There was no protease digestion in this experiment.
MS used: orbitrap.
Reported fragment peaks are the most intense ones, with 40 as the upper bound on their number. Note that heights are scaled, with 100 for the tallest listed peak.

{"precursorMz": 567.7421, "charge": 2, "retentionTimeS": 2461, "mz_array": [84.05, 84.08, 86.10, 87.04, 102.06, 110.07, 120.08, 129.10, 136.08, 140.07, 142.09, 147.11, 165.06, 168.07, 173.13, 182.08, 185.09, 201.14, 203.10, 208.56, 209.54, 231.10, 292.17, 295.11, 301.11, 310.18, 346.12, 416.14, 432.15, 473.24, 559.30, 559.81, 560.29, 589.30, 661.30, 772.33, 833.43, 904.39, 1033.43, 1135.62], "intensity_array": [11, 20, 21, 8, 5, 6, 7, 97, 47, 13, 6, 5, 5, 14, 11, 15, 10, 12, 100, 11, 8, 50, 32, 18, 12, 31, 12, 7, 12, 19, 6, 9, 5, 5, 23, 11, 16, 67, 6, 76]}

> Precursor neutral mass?
(m/z − 1.00728) × 2 = 1133.470 Da.

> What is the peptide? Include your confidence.
TEDQGMYKY (0.99)

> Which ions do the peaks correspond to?
imm(E-H2O) 84.05
imm(K-NH3) 84.08
imm(E) 102.06
imm(Y) 136.08
y1 182.08
a2 203.10
b2 231.10
y2-H2O 292.17
int(DQG) 301.11
y2 310.18
b3 346.12
int(DQGM) 432.15
y3 473.24
y5 661.30
y6-NH3 772.33
y7 904.39
y8 1033.43

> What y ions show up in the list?
y1, y2, y3, y5, y7 and y8.